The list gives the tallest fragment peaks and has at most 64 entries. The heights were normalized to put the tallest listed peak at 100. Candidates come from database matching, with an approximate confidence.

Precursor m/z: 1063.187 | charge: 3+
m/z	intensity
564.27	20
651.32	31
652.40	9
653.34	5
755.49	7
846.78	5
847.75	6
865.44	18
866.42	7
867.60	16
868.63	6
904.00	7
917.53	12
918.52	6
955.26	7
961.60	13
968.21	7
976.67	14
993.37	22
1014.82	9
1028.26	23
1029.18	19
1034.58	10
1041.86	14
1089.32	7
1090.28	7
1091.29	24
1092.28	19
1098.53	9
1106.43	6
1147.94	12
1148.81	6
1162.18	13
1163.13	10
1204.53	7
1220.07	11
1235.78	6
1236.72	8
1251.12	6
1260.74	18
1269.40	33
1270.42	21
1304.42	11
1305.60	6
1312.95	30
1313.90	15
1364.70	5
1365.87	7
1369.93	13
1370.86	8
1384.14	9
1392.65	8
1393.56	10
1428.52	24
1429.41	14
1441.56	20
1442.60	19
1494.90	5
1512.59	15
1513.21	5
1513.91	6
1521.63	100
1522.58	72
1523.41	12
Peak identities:
  564.27 y4
  651.32 y5 +S
  865.44 y7 +DV
  993.37 y8 +Q
  1106.43 y9 +I
  1235.78 y10 +E
  1034.58 y27+++
  1494.90 b14
  1041.86 b19++
  1098.53 b20++ +I
  1162.18 b21++ +Q
  1220.07 b22++ +D
  1269.40 b23++ +V
  1312.95 b24++ +S
  1392.65 b25++ +C[+57.0215]
  1428.52 b26++ +A
  1521.63 b27++ +W
  968.21 b18-H2O++
  652.40 y5 isotope
  866.42 y7 isotope
Potential peptides:
- SLITSDKGFVTMTLESLEEIQDVSC[+57.0215]AWK	fairly high, 90%
Explained intensity: 41% | Bond coverage: 12 of 27 | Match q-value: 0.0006 | Protein: ATP-dependent RNA helicase DDX50 (DDX50, Q9BQ39) | Position in protein: 579-606 | Species: Homo sapiens

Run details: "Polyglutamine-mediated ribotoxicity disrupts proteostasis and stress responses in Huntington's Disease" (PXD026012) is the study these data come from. Species listed for the study: Homo sapiens and Mus musculus. Experimental condition: method: CID, ion trap MS/MS peak list (MaxQuant). Cleavage enzyme: trypsin. Fragment m/z values are accurate only to about 0.5.